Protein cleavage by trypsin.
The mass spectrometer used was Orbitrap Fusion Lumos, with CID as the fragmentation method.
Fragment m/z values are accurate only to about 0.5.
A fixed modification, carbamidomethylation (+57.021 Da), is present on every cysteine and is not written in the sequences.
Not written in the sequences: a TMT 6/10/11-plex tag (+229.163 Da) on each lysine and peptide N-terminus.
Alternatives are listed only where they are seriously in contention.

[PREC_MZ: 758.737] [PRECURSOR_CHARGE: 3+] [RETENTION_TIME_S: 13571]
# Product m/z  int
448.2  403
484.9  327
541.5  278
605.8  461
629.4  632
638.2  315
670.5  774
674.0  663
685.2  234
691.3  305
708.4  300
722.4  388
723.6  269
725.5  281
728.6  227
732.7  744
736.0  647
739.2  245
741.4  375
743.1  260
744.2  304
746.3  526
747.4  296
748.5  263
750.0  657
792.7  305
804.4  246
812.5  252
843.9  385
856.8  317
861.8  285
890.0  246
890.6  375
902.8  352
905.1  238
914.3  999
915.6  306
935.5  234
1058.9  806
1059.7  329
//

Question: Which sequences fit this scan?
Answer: SKFFIEEMIQDLCR
Match confidence: 99%
Alternatives: none in contention

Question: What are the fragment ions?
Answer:
y3 448.2
b4 2+ 484.9
b5 2+ 541.5
b6 2+ 605.8
b7 2+ 670.5
y5 691.3
b8 2+ 736.0
b9 2+ 792.7
y6 804.4
b10 2+ 856.8
b11-H2O 2+ 905.1
b11 2+ 914.3
y7 935.5

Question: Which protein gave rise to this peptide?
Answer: UDP-glucose 4-epimerase (Gale, P18645), residues 159 to 172.

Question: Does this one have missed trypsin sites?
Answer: Missed after K2; count 1.

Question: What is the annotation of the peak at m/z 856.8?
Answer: The signal at m/z 856.8 corresponds to b10 2+, namely the first 10 residues (SKFFIEEMIQ), charge 2+.